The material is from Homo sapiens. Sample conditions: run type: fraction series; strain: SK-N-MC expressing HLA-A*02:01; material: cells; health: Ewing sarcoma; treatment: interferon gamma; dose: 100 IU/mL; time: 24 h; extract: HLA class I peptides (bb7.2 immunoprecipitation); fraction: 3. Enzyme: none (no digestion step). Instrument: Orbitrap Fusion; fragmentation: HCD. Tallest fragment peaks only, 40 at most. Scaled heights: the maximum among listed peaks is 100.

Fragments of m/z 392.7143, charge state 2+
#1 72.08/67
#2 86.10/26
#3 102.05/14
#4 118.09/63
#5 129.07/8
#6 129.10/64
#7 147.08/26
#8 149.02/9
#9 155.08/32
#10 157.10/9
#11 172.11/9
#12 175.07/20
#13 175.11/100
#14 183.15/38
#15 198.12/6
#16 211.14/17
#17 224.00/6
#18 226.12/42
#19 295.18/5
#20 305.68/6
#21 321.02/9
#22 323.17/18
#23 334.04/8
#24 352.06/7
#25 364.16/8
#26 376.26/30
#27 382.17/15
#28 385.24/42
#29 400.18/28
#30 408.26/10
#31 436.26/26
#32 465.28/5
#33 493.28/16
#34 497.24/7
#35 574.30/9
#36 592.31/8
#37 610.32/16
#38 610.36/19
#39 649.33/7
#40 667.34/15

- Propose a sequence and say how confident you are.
  SSPGAPIGV
Conf.: 99%

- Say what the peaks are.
  118.09 [y1], 175.11 [y2], 385.24 [y4], 610.36 [y7], 175.07 [b2], 400.18 [b5], 497.24 [b6], 610.32 [b7], 667.34 [b8], 157.10 [y2-H2O], 382.17 [b5-H2O], 592.31 [b7-H2O], 649.33 [b8-H2O], 147.08 [a2], 129.07 [int. GA], 155.08 [int. PG], 183.15 [int. PI-CO], 211.14 [int. PI], 226.12 [int. PGA], 323.17 [int. PGAP], 436.26 [int. PGAPI], 493.28 [int. PGAPIG], 72.08 [immonium V], 86.10 [immonium L/I]

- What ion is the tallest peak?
  m/z 175.11 is identified as y2, representing the last 2 residues (GV), charge 1+.

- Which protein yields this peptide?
  TRPM8 channel-associated factor 1 (TCAF1, Q9Y4C2), residues 86 to 94.